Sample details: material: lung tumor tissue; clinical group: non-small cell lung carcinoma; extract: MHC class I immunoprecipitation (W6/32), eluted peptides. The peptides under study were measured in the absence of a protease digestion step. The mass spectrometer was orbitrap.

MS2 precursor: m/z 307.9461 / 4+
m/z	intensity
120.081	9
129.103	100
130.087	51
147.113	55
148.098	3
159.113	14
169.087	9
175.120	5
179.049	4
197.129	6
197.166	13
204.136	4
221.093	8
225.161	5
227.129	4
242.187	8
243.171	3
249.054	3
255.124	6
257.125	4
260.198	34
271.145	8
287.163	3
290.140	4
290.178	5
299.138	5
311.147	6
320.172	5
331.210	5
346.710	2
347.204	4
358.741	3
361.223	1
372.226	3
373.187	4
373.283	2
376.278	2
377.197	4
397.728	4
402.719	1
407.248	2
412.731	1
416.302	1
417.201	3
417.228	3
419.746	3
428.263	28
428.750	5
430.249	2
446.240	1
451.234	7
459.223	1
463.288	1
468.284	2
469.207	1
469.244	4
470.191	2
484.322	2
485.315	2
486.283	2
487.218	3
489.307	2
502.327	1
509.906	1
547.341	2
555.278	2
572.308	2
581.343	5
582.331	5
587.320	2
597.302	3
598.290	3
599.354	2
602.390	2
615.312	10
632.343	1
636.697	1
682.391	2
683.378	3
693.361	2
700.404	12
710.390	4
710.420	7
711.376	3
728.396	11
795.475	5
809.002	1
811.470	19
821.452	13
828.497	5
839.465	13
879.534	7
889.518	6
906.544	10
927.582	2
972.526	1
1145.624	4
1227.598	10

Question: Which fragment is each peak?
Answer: 147.11 (y1), 260.20 (y2), 373.28 (y3), 502.33 (y4), 430.25 (y7(2+)), 242.19 (b2), 485.32 (b4), 428.75 (b7(2+)), 129.10 (y1-H2O), 130.09 (y1-NH3), 243.17 (y2-NH3), 484.32 (y4-H2O), 225.16 (b2-NH3), 468.28 (b4-NH3), 710.42 (b6-NH3), 839.47 (b7-NH3), 419.75 (b7-H2O(2+)), 372.23 (internal KDK), 487.22 (internal DKNE)

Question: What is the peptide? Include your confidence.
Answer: KIKDKNEILK (98%)